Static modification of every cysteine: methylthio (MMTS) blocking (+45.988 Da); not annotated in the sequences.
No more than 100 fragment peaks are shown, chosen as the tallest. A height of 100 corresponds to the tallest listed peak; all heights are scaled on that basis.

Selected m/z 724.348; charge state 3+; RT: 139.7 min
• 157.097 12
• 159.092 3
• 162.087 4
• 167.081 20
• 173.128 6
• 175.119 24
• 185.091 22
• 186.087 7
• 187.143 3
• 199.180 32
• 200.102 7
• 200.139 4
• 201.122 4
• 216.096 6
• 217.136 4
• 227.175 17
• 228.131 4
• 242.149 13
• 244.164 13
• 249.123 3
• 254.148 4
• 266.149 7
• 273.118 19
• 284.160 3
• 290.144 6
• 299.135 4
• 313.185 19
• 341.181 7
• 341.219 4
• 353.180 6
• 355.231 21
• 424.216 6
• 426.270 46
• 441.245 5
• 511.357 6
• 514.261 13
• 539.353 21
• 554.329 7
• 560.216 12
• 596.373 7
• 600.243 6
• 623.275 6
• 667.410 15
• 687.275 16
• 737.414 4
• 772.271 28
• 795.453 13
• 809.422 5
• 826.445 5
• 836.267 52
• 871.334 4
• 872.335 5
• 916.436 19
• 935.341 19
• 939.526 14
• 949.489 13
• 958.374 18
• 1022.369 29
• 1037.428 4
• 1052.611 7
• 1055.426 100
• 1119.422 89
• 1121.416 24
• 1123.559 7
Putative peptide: LIQALGASGQLPSVCSYM[Oxidation]DR - 60%; else IIQALGASGQLPSVCSYM[Oxidation]DR - 35%
Observed mass: 2170.022 Da
Identified fragments, assuming the first: y1+ (175.119), y2+ (290.144), y4+ (600.243), y5+ (687.275), y6+ (836.267), y7+ (935.341), y8+ (1022.369), y9+ (1119.422), y9++ (560.216), b2+ (227.175), b3+ (355.231), b4+ (426.270), b5+ (539.353), b6+ (596.373), b7+ (667.410), b10+ (939.526), b11+ (1052.611), y2-NH3+ (273.118), y5-CH4SO+ (623.275), y6-CH4SO+ (772.271), y8-CH4SO+ (958.374), y9-CH4SO+ (1055.426), b8-NH3+ (737.414), a2+ (199.180), a5+ (511.357), internal-PS-CO (157.097), internal-PS-H2O (167.081), internal-PS (185.091), internal-GQ (186.087), internal-QA (200.102), internal-GAS (216.096), internal-IQ (242.149), internal-PSV-H2O (266.149), internal-PSV (284.160), internal-IQA (313.185)

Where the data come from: Material from Saccharomyces cerevisiae was analysed. Digestion: trypsin. Acquisition was done on Q Exactive.